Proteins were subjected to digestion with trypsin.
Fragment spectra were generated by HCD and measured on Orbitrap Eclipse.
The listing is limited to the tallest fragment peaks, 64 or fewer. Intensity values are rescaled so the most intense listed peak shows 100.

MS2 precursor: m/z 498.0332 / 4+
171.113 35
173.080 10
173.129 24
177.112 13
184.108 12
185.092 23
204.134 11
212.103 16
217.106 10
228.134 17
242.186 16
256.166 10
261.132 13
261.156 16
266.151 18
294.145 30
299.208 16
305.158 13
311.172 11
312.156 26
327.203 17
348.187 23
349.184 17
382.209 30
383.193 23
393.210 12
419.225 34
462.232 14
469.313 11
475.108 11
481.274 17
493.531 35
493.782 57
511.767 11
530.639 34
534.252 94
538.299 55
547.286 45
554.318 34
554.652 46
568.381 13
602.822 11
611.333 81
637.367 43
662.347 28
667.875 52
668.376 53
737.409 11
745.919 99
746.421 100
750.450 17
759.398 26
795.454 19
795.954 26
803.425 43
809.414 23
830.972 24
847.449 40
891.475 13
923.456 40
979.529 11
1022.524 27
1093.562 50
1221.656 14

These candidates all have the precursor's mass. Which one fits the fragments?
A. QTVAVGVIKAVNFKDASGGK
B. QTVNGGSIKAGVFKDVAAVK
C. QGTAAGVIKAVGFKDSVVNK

Answer: A

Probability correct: 99%
Fragment assignments:
m/z 171.11: internal-VA
m/z 204.13: y(2)
m/z 212.10: b(2)-H2O
m/z 228.13: internal-AVG
m/z 242.19: internal-IK
m/z 256.17: internal-VGV
m/z 261.16: y(3)
m/z 299.21: internal-KAV
m/z 311.17: b(3)-H2O
m/z 312.16: b(3)-NH3
m/z 327.20: internal-VAVG
m/z 348.19: y(4)
m/z 382.21: b(4)-H2O
m/z 383.19: b(4)-NH3
m/z 419.23: y(5)
m/z 462.23: y(9)++
m/z 481.27: b(5)-H2O
m/z 493.53: precursor-H2O++++
m/z 493.78: precursor-NH3++++
m/z 511.77: y(10)++
m/z 530.64: y(16)+++
m/z 534.25: y(6)
m/z 538.30: b(6)-H2O
m/z 547.29: y(11)++
m/z 554.32: y(17)+++
m/z 554.65: y(17)+++ 13C
m/z 602.82: y(12)-NH3++
m/z 611.33: y(12)++
m/z 637.37: b(7)-H2O
m/z 662.35: y(7)
m/z 667.88: y(13)++
m/z 668.38: y(13)++ 13C
m/z 737.41: y(15)-NH3++
m/z 745.92: y(15)++
m/z 746.42: y(15)++ 13C
m/z 750.45: b(8)-H2O
m/z 795.45: y(16)++
m/z 795.95: y(16)++ 13C
m/z 809.41: y(8)
m/z 830.97: y(17)++
m/z 923.46: y(9)
m/z 1022.52: y(10)
m/z 1093.56: y(11)
m/z 1221.66: y(12)